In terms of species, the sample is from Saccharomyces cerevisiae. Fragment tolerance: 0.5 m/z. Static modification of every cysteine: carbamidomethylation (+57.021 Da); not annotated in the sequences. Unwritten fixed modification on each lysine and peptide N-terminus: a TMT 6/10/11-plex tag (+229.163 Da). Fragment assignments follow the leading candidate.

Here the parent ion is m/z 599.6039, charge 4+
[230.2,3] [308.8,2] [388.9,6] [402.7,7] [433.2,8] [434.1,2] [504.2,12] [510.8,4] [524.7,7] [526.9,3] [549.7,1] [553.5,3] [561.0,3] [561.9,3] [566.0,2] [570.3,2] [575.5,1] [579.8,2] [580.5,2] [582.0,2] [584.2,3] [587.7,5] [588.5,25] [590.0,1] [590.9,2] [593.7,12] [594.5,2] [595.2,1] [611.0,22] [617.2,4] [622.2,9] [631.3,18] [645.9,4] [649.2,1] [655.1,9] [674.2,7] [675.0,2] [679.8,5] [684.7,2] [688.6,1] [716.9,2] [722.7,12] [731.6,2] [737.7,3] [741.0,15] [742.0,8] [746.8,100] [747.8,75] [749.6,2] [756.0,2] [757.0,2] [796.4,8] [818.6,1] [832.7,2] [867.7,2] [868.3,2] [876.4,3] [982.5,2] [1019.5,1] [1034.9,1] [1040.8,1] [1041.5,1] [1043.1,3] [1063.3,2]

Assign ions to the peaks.
y(2) +GK = 433.2, y(3) +A = 504.2, y(4) +L = 617.2, y(7)++ +KSN = 588.5, y(8)++ +D = 645.9, y(11)++ +PFG = 796.4, y(12)++ +C = 876.4, b(3)++ +GKC = 402.7, b(5)++ +PF = 524.7, b(7)++ +GD = 611.0, b(10)+++ +KSN = 593.7, b(11)+++ +L = 631.3, b(12)+++ +A = 655.1, y(2) isotope = 434.1

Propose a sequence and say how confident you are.
GKCPFGDKSNLAGK
ID confidence: 0.99